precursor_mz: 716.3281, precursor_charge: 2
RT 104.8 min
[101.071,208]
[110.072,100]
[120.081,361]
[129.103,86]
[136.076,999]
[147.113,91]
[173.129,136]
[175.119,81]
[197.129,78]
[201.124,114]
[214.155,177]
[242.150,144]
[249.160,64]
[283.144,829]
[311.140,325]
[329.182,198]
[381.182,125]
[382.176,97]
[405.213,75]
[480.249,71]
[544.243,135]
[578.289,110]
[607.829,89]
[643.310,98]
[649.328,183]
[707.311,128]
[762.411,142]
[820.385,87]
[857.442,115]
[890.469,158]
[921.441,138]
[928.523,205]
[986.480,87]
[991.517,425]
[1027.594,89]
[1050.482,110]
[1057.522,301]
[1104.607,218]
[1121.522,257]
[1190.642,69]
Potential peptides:
  YFAETLYYSM(ox)K (almost certain)
Molecular formula: C68H94N12O20S | Calculated mass: 1430.6428 Da | Mass error: -0.8 ppm | Matched intensity: 59% | Bond coverage: 8 of 10 | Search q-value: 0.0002 | Source protein: Annexin A5 (ANXA5, P17153) | Cleavage: one end was not made by the enzyme | Residues whose order the peaks leave open: Y1-F2, S9-M10
Peak labels: Y immonium 136.08; a2+ 283.14; F immonium 120.08; b2+ 311.14; y9-CH4SO+ 1057.52; y9+ 1121.52; y7+ 921.44; y4+ 544.24; y5+ 707.31; y3+ 381.18; y7-CH4SO+ 857.44; y8+ 1050.48; y5-CH4SO+ 643.31; b3+ 382.18; y1+ 147.11; y8-CH4SO+ 986.48; y6+ 820.39; y1-H2O+ 129.10; y4-CH4SO+ 480.25

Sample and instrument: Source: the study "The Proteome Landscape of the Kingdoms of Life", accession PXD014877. Conditions of this sample: organism: Gallus gallus; fraction: high-pH fraction 7. The digest was prepared with trypsin. The mass spectrometer used was Q Exactive, with HCD as the fragmentation method.